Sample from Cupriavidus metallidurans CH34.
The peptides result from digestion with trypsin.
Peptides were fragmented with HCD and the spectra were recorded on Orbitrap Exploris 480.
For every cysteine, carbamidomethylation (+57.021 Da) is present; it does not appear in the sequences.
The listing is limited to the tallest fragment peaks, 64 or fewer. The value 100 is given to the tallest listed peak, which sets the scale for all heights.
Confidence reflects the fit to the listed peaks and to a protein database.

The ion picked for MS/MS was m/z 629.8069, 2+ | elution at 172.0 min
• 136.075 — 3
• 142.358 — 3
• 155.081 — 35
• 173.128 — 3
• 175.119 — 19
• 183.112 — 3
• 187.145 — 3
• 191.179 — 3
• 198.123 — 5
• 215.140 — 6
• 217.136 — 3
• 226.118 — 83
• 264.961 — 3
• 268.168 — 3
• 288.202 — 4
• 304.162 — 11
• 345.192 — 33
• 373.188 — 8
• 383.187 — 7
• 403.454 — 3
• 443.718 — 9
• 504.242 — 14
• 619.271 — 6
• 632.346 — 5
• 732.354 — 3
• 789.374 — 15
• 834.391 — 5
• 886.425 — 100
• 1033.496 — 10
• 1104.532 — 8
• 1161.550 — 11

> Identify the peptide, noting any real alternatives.
PGAFPGIDAEER - high, 99%

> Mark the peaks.
155.081 = b2; 175.119 = y1; 198.123 = a3; 226.118 = b3; 304.162 = y2; 345.192 = a4; 373.188 = b4; 443.718 = y8^2+; 504.242 = y4; 619.271 = y5; 732.354 = y6; 789.374 = y7; 886.425 = y8; 1033.496 = y9; 1104.532 = y10; 1161.550 = y11

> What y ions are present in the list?
y1, y2, y4, y5, y6, y7, y8, y9, y10 and y11.

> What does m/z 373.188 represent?
m/z 373.188 is assigned as b4, that is, the first 4 residues (PGAF), charge 1+.

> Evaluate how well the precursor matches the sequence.
The error is +0.2 ppm relative to the theoretical m/z of 629.8068.

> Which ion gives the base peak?
The peak at m/z 886.425 is y8: the last 8 residues (PGIDAEER), charge 1+.